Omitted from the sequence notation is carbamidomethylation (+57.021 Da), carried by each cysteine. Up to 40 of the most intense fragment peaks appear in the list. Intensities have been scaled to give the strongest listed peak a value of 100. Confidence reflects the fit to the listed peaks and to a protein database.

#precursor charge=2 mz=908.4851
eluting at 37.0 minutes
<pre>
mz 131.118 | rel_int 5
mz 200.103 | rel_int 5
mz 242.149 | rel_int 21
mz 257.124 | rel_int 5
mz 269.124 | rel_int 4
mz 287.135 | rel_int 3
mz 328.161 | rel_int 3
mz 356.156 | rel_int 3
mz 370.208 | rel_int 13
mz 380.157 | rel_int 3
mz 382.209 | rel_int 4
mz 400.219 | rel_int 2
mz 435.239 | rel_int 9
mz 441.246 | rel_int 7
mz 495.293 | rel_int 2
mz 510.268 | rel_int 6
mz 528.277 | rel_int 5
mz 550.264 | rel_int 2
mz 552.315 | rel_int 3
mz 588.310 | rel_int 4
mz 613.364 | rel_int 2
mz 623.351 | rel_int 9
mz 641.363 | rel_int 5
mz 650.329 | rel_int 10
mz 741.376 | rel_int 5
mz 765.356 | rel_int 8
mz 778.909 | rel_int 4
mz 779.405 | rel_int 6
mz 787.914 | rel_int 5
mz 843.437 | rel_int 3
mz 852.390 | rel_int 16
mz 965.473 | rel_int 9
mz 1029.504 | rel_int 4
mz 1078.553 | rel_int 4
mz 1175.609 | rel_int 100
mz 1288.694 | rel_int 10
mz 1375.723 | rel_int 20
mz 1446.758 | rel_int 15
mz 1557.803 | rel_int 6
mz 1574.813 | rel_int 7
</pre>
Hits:
1. LQQASLPLLSN[+0.9840]TNCKK: about even, 55%
2. LQQASLPLLSNTN[+0.9840]CKK: about even, 45%
These differ only in where the modification sits.
Measured neutral mass: 1814.956 Da
Fragment assignments, taking the likeliest candidate:
- 1175.609: y10
- 242.149: b2
- 1375.723: y12
- 852.390: y7
- 1446.758: y13
- 370.208: b3
- 1288.694: y11
- 650.329: y5
- 623.351: b6-H2O
- 965.473: y8
- 435.239: y3
- 765.356: y6
- 1574.813: y14
- 441.246: b4
- 1557.803: y14-NH3
- 779.405: y14-NH3++
- 510.268: b5-H2O
- 641.363: b6
- 528.277: b5
- 257.124: int(QQ)
- 787.914: y14++
- 200.103: int(QA)
- 588.310: y10++
- 778.909: y14-H2O++
- 269.124: int(QAS-H2O)
- 1078.553: y9
- 287.135: int(QAS)
- 328.161: int(QQA)
- 843.437: y15-NH3++
- 613.364: a6
- 400.219: int(QASL)

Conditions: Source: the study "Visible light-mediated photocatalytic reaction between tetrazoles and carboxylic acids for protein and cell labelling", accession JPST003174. Protease used: trypsin. Fragmentation type: HCD.